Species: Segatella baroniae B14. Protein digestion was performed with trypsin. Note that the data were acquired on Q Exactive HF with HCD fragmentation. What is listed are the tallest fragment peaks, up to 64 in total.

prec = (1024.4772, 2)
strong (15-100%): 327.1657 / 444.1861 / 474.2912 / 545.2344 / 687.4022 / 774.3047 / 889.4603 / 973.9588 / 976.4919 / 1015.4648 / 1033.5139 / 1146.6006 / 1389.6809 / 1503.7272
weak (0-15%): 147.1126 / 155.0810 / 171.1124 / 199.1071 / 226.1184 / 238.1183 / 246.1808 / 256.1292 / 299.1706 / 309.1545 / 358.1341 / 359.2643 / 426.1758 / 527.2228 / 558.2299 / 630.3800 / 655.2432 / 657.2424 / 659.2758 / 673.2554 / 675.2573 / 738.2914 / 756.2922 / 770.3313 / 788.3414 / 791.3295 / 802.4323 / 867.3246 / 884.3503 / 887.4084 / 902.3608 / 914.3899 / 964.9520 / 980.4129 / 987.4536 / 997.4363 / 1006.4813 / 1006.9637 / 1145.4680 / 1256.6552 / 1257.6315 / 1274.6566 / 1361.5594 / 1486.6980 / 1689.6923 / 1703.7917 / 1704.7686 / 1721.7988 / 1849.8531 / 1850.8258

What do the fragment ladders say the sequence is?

With a charge of 2+, the precursor at m/z 1024.4772 amounts to 2046.940 Da as a neutral molecule.

y ladder, starting at 19.018 for water plus a proton, read from the C-terminus:
y1 147.1126: +128.0948 = K
y2 246.1808: +99.0682 = V
y3 359.2643: +113.0835 = L/I
y4 474.2912: +115.0269 = D
y? 630.3800: +156.0888 = possibly R, or G + V (order not shown)
y? 687.4022: +57.0222 = G
y? 802.4323: +115.0301 = D
y? 889.4603: +87.0280 = S
y? 976.4919: +87.0316 = S
y? 1033.5139: +57.0220 = G
y? 1146.6006: +113.0867 = L/I
y? 1274.6566: +128.0560 = Q
y? 1389.6809: +115.0243 = D
y? 1503.7272: +114.0463 = N
y? 1721.7988: +218.0716 = possibly A + M(+15.99), or M + S (order not shown)
y? 1849.8531: +128.0543 = possibly Q, or A + G (order not shown)
From the last y ion up to MH+: 198.09 = possibly P + T (order not shown)

With a proton (1.007) as the starting point, the b ladder from the N-terminus reads:
b2 199.1071: +198.0998 = possibly P + T (order not shown)
b3 256.1292: +57.0221 = G
b4 327.1657: +71.0365 = A
b? 545.2344: +218.0687 = possibly A + M(+15.99), or M + S (order not shown)
b? 659.2758: +114.0414 = N
b? 774.3047: +115.0289 = D
b? 902.3608: +128.0561 = Q
b? 1361.5594: +459.1986 = residues not identified by this step
b? 1689.6923: +328.1329 = residues not identified by this step
Between the last b ion and the whole peptide (MH+ - H2O): 340.24 = residues not identified by this step

Combined: {198.0998}GA{218.0687}NDQLGSSDG{156.0888}DLVK. These steps give only the mass of each gap. Mass does not tell L from I, so L stands for either.

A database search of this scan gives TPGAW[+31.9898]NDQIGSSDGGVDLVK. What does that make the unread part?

The gap of 198.0998 is TP, calculated 198.100.
The gap of 218.0687 is W[+31.9898], calculated 218.069.
The gap of 156.0888 is GV, calculated 156.090.
The whole peptide comes to 2046.949 Da, against 2046.940 measured.

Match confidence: probable, 90%
Interpreted peaks: 147.1126: y1; 246.1808: y2; 359.2643: y3; 474.2912: y4; 630.3800: y6; 687.4022: y7; 802.4323: y8; 889.4603: y9; 976.4919: y10; 1033.5139: y11; 1146.6006: y12; 1274.6566: y13; 1389.6809: y14; 1503.7272: y15; 1721.7988: y16; 1849.8531: y18; 973.9588: y19++; 199.1071: b2; 256.1292: b3; 327.1657: b4; 545.2344: b5; 659.2758: b6; 774.3047: b7; 902.3608: b8; 1361.5594: b13; 1689.6923: b17; 1256.6552: y13-H2O; 1257.6315: y13-NH3; 1486.6980: y15-NH3; 1703.7917: y16-H2O; 1704.7686: y16-NH3; 964.9520: y19-H2O++; 238.1183: b3-H2O; 309.1545: b4-H2O; 527.2228: b5-H2O; 756.2922: b7-H2O; 884.3503: b8-H2O; 997.4363: b9-H2O; 171.1124: a2; 299.1706: a4; 155.0810: int PG; 226.1184: int PGA; 358.1341: int NDQ; 444.1861: int PGAW[+31.9898]; 558.2299: int PGAW[+31.9898]N; 673.2554: int PGAW[+31.9898]ND